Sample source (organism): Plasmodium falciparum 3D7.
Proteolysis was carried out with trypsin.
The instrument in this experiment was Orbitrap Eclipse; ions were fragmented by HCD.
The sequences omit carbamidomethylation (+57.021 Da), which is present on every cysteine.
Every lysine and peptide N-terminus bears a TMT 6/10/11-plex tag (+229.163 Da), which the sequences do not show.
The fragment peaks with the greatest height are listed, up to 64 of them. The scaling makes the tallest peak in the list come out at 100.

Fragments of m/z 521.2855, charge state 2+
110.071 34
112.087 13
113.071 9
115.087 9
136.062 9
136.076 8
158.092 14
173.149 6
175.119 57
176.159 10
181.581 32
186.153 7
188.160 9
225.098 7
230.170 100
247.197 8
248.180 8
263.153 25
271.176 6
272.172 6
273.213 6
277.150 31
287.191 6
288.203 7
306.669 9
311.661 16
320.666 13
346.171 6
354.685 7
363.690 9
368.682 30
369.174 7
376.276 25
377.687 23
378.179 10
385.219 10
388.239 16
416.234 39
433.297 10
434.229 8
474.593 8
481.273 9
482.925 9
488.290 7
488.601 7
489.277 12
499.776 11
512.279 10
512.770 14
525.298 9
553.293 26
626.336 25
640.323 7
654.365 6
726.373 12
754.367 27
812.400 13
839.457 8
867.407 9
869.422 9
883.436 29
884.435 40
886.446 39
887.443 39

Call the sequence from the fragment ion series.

Converting the precursor at m/z 521.2855 (2+) to neutral mass gives 1040.556 Da.

y series (read from the C-terminus; start 19.018, water plus a proton):
y1 175.119: +156.101 = R
y2 288.203: +113.084 = L/I
y4 489.277: +201.074 = a mass that would fit N + S
y5 626.336: +137.059 = H
Going from the last y ion to the whole peptide (MH+): 415.23 = a mass that would fit W, or A + D, or E + G, after taking off the terminal +229.16

b ions, from the N-terminus, starting at a proton (1.007):
b1 287.191: +286.184 = G with the terminal +229.16
b2 416.234: +129.043 = E
b3 553.293: +137.059 = H
b4 640.323: +87.030 = S
b5 754.367: +114.044 = N
MH+ minus water minus the last b ion: 269.19 = a mass that would fit L/I + R

The matching peptide is GEHSNLR; 1040.557 Da is its calculated mass. The masses do not tell L from I, so that choice is not read from the ladders.

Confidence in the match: 99%
Fragment matches:
y(1): 175.119
y(2): 288.203
y(4): 489.277
y(5): 626.336
b(1): 287.191
b(2): 416.234
b(3): 553.293
b(4): 640.323
b(4)++: 320.666
b(5): 754.367
b(5)++: 377.687
b(6)++: 434.229
y(1)-NH3: 158.092
y(2)-NH3: 271.176
y(3)-NH3: 385.219
b(4)-H2O++: 311.661
b(5)-H2O++: 368.682
b(5)-NH3++: 369.174
a(2): 388.239
a(3): 525.298
a(5): 726.373
prec-H2O++: 512.279
prec-NH3++: 512.770
imm(H): 110.071
imm(R-NH3): 112.087
whole tag: 230.170